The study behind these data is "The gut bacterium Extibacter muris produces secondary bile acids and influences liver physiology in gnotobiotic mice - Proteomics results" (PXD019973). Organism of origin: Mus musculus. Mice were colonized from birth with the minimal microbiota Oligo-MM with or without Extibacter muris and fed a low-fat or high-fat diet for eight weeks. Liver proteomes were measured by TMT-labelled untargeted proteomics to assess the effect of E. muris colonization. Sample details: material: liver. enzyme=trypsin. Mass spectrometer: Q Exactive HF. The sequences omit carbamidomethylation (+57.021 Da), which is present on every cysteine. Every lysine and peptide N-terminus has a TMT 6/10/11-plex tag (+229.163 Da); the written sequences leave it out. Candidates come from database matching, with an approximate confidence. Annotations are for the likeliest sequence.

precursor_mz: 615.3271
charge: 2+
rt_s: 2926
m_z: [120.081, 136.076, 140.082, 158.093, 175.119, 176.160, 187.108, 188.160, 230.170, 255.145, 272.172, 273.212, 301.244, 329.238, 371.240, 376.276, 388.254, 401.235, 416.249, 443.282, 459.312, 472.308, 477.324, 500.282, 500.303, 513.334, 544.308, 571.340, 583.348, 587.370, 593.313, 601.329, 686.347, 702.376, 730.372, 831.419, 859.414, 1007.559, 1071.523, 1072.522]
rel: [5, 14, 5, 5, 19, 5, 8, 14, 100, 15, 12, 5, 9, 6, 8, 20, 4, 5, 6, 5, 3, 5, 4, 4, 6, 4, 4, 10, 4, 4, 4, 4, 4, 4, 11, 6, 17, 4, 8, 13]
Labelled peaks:
175.119,y1
272.172,y2
371.240,y3
500.282,y4
686.347,y6
416.249,b1
544.308,b2
601.329,b3
730.372,b4
859.414,b5
158.093,y1-NH3
255.145,y2-NH3
388.254,a1
702.376,a4
831.419,a5
230.170,cleaved tag
Top candidate: WQGEEVPR
Certainty: almost certain
Close rivals: n/a
Monoisotopic mass: 1228.6403 Da | Precursor error: -0.6 ppm | Explained intensity: 57% | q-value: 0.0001 | Taxon: Mus musculus | Observed mass: 1228.640 Da